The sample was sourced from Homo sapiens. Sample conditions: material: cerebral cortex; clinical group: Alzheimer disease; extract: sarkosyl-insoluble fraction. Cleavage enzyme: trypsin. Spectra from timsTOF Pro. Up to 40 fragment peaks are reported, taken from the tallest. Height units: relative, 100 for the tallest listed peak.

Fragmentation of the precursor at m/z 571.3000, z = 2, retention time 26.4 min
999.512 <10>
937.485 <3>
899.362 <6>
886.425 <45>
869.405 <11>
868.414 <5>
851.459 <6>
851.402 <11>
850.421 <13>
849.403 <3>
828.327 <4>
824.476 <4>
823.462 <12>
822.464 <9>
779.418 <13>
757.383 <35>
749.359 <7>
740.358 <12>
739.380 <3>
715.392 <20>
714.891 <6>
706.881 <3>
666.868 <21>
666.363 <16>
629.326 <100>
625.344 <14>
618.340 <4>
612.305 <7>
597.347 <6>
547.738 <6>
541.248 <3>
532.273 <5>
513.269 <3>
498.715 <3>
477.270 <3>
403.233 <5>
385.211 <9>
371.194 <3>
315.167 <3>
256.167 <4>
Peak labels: 403.233 y3 | 532.273 y4 | 629.326 y5 | 315.167 y5²⁺ | 757.383 y6 | 886.425 y7 | 999.512 y8 | 256.167 b3 | 385.211 b4 | 513.269 b5 | 612.305 y5-NH3 | 739.380 y6-H2O | 740.358 y6-NH3 | 868.414 y7-H2O | 869.405 y7-NH3 | 371.194 internal LEQ
Leading candidate: AALEQPEVER (prob. 0.99)
Molecular formula: C48H80N14O18; Monoisotopic mass: 1140.5775 Da; Precursor error: +7.0 ppm; Matched intensity: 57%; Bond coverage: 6 of 9; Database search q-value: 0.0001; Source protein: Microtubule-associated protein 2 (MAP2, P11137); Residues: 1312-1321; Organism: Homo sapiens; Measured neutral mass: 1140.585 Da